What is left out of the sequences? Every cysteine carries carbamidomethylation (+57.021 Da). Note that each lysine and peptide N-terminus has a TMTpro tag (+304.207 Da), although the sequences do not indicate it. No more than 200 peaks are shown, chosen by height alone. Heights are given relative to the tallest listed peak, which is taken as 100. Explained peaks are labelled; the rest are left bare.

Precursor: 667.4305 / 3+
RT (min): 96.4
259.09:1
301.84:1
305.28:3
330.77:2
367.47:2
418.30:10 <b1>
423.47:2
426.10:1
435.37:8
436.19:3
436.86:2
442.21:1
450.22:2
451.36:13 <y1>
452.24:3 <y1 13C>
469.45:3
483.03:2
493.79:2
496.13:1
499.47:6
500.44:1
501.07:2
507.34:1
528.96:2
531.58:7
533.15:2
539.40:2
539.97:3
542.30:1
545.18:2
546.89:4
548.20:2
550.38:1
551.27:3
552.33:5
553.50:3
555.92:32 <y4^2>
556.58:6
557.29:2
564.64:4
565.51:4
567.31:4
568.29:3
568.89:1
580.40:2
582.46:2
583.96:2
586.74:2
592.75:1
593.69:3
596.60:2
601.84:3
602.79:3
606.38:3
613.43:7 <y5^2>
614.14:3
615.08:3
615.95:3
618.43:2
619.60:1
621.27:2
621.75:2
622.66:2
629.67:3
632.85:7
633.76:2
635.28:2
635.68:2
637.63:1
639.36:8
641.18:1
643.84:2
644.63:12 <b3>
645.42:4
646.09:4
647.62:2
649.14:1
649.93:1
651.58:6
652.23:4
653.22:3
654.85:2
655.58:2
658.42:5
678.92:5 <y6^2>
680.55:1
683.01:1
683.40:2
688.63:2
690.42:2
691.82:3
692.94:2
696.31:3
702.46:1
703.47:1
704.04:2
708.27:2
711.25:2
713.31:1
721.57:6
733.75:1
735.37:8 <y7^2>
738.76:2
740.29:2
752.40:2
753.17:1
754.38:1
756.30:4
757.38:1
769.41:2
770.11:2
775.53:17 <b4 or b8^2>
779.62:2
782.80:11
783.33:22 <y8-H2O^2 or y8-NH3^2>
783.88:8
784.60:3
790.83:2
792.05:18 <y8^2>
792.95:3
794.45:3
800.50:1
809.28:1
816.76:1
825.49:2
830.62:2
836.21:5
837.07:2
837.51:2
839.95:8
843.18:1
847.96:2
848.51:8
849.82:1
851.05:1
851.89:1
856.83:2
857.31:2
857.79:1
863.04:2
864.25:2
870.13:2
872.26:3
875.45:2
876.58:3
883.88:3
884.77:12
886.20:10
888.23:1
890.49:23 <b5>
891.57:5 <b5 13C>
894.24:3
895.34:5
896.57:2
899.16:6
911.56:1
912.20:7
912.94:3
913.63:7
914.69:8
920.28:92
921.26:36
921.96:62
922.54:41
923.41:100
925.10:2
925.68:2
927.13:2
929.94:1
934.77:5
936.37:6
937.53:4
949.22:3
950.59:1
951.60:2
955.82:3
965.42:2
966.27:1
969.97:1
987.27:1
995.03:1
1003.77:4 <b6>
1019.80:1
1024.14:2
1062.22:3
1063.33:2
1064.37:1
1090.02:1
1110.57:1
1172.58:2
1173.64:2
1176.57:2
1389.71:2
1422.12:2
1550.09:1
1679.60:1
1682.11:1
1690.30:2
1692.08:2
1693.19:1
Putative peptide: ILLMDLNKK
Chance of being right: 99%
Theoretical neutral mass: 1999.2685 Da | Explained intensity: 18% | Backbone bonds with an ion: 7 of 8 | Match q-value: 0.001 | Precursor neutral mass: 1999.270 Da | Order not fixed by the main ion series: N7-K8

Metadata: Species sampled: Mus musculus. Recorded for this sample: material: retina; mixed conditions: nine mouse strains at 4, 12 and 18 months, both sexes, plus pooled carrier channel. Proteolysis was carried out with trypsin. The measurements used Orbitrap Eclipse as the mass spectrometer and CID for fragmentation. Fragment m/z values are accurate only to about 0.5.